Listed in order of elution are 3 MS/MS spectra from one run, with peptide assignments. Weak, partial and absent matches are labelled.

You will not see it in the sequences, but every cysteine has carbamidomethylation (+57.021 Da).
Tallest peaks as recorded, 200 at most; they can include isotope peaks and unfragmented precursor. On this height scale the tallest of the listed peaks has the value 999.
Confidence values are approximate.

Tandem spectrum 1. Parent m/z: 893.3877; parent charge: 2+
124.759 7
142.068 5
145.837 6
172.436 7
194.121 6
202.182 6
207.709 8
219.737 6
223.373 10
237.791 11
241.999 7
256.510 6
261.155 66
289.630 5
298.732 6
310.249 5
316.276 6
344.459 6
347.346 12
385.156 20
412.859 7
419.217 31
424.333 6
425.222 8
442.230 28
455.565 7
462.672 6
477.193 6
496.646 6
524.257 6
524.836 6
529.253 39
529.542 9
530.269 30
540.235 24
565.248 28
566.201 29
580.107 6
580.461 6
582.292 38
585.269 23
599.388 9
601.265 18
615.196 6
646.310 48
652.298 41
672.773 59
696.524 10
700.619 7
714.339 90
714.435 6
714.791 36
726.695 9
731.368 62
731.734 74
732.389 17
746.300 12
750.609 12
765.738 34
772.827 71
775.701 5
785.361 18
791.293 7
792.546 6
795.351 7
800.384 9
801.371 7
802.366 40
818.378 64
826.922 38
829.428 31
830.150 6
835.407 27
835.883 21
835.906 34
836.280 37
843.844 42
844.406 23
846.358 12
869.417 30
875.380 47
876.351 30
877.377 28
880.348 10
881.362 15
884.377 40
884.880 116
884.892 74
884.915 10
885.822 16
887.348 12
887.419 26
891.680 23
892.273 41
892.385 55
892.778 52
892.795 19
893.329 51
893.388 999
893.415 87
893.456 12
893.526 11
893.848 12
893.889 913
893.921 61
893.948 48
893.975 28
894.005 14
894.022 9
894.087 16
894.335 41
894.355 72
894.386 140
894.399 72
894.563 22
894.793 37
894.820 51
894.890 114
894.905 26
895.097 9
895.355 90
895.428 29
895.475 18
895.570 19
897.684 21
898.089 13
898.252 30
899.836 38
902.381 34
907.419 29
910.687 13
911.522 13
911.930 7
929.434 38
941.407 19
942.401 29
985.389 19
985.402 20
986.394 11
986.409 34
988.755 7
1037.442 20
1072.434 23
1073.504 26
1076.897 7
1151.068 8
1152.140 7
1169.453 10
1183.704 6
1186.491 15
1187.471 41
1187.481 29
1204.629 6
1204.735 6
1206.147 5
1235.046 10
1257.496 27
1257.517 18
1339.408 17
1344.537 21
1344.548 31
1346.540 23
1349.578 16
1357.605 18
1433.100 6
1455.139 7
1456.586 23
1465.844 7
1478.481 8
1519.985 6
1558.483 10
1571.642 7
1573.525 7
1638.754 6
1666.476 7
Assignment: QIAESANSSS(+79.97)PQSSAGGK
Probability correct: 90%
Next best: QIAESANSS(+79.97)SPQSSAGGK, 5%
The peaks do not settle the modification site.
Calculated monoisotopic mass: 1784.7578 Da | Error: +1.7 ppm | Bond coverage: 9 of 17 | Taxon: Homo sapiens
Peak labels (top candidate): 261.155 is y3+, 419.217 is y5+, 442.230 is b4+, 529.253 is b5+, 582.292 is b6-H2O+, 672.773 is y14++, 714.339 is b7+, 731.368 is y8+, 772.827 is y16++, 800.384 is y9-H3PO4+, 801.371 is b8+, 844.406 is prec-H3PO4++, 880.348 is y9-H2O+, 884.377 is prec-H2O++, 884.880 is prec-NH3++, 887.419 is y10-H3PO4+, 893.388 is prec++, 985.402 is y10+, 1072.434 is y11+, 1169.453 is y12-NH3+, 1186.491 is y12+, 1257.517 is y13+, 1344.548 is y14+, 1456.586 is y15-NH3+

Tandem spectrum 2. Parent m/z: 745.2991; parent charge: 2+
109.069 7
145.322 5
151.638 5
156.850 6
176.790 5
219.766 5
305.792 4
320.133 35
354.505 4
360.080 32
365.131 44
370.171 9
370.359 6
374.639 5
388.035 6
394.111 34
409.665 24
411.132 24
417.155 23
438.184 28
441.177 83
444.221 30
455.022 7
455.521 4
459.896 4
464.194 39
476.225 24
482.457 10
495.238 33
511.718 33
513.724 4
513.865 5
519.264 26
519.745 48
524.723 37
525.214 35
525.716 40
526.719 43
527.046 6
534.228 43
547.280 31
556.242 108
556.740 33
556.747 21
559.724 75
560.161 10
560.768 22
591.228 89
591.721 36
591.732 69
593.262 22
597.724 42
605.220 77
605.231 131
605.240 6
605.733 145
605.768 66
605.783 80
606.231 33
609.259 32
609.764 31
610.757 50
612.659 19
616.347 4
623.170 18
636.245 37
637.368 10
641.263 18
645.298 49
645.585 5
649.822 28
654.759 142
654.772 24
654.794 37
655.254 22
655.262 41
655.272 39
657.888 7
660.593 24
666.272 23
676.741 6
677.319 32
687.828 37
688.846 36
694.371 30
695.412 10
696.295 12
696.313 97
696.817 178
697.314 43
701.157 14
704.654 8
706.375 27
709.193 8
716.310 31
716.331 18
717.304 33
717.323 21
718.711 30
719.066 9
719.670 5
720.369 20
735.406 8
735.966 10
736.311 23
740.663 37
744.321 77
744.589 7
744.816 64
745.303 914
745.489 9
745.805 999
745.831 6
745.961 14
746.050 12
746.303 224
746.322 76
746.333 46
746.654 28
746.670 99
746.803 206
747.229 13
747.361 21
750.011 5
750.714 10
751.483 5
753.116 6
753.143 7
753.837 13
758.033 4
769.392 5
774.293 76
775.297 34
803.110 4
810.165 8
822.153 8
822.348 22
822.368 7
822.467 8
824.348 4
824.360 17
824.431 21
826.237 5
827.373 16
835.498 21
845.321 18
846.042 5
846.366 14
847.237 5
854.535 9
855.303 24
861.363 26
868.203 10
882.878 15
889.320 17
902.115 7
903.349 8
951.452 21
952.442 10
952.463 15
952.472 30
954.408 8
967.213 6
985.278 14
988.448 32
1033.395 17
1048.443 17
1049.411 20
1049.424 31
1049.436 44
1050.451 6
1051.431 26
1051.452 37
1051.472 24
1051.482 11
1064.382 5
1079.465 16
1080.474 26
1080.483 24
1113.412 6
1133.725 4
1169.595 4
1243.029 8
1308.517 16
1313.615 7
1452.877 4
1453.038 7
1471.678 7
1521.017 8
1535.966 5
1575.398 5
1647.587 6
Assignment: SRS(+79.97)PHEAGFCVY
Probability correct: 75%
Next best: S(+79.97)RSPHEAGFCVY, 20%
The peaks do not settle the modification site.
Taxon: Homo sapiens
Peak labels (top candidate): 394.111 is b3-NH3+, 411.132 is b3+, 441.177 is y3+, 464.194 is int. GFCV, 476.225 is b9-H3PO4++, 525.214 is b9++, 525.716 is b9++ 13C, 547.280 is b5-H3PO4+, 556.242 is b10-H3PO4++, 556.740 is b10-H3PO4++ 13C, 556.747 is b10-H3PO4++ 13C, 605.231 is b10++, 605.733 is b10++ 13C, 605.768 is b11-H3PO4++, 606.231 is b10++ 13C2, 654.759 is b11++, 696.313 is prec-H3PO4++, 716.310 is y6+, 745.303 is prec++, 745.805 is prec++ 13C, 746.303 is a6+, 747.361 is b7-H3PO4+, 774.293 is b6+, 775.297 is b6+ 13C, 845.321 is b7+, 951.452 is b9-H3PO4+, 952.463 is b9-H3PO4+ 13C, 1049.424 is b9+, 1079.465 is y9+, 1308.517 is b11+

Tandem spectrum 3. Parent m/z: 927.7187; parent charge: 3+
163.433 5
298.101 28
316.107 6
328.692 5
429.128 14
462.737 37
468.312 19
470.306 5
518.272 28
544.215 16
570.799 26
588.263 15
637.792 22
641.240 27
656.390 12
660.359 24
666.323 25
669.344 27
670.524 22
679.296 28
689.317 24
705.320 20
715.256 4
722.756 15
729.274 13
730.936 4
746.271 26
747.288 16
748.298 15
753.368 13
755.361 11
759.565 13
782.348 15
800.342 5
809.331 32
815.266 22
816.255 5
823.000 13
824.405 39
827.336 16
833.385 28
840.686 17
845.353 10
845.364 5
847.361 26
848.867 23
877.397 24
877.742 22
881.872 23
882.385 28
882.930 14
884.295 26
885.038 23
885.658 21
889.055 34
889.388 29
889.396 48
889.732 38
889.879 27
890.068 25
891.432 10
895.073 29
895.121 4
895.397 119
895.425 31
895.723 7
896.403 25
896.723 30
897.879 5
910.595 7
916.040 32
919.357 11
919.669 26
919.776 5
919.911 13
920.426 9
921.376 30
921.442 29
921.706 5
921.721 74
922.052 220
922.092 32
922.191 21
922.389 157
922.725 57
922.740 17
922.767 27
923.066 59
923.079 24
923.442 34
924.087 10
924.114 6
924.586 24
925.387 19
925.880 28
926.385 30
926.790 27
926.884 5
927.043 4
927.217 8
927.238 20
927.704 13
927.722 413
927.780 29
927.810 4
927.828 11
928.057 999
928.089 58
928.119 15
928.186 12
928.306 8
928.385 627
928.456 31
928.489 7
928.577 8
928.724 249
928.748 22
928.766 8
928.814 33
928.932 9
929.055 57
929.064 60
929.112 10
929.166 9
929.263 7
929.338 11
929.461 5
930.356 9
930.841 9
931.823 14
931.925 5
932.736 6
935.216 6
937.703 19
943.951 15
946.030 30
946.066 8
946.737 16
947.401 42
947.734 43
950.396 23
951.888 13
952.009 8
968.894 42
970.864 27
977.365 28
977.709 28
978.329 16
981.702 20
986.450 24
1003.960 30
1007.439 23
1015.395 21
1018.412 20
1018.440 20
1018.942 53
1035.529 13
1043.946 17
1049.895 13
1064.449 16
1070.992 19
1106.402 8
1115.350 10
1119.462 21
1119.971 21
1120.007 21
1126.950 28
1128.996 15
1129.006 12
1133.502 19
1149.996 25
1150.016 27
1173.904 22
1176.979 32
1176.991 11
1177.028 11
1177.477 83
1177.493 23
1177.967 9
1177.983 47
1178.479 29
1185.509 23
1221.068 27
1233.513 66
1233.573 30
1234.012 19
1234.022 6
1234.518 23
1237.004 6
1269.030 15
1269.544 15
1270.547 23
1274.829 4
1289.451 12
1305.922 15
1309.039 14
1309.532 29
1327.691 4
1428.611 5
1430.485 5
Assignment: EDALDDSVSSSS(+79.97)VHAS(+79.97)PLASS(+79.97)PVRK
Probability correct: 40%
Next best: EDALDDSVSSS(+79.97)SVHAS(+79.97)PLASS(+79.97)PVRK, 30%; EDALDDSVSS(+79.97)SSVHAS(+79.97)PLASS(+79.97)PVRK, 5%
The peaks do not settle the modification site.
Peak labels (top candidate): 298.101 is b3-H2O+, 316.107 is b3+, 544.215 is b5+, 641.240 is b6-H2O+, 666.323 is y5+, 705.320 is y12++, 746.271 is b7+, 753.368 is y6+, 824.405 is y7+, 827.336 is b8-H2O+, 845.353 is b8+, 881.872 is y15++, 895.073 is prec-H3PO4+++, 919.911 is y17-H3PO4++, 921.721 is prec-H2O+++, 922.052 is prec-NH3+++, 922.389 is prec-NH3+++ 13C, 922.725 is prec-NH3+++ 13C2, 923.066 is prec-NH3+++ 13C3, 925.387 is y16++, 968.894 is y17++, 1018.440 is y18++, 1119.462 is y20++, 1119.971 is y20++ 13C, 1176.979 is y21++, 1177.477 is y21++ 13C, 1177.983 is y21++ 13C2, 1178.479 is y21++ 13C3, 1233.513 is y22++, 1234.012 is y22++ 13C, 1234.022 is y22++ 13C, 1234.518 is y22++ 13C2, 1269.030 is y23++, 1309.039 is b24-H2O++, 1309.532 is b24-NH3++

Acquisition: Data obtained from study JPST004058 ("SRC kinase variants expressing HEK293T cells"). The sample under study is from Homo sapiens. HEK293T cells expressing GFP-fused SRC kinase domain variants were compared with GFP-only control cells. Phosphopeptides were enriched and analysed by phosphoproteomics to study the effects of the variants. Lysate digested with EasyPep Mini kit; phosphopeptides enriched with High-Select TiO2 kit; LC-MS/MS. Recorded for this sample: strain: HEK293T; material: cell lysate; extract: TiO2 phosphopeptide enrichment. Proteins were cut into peptides with trypsin.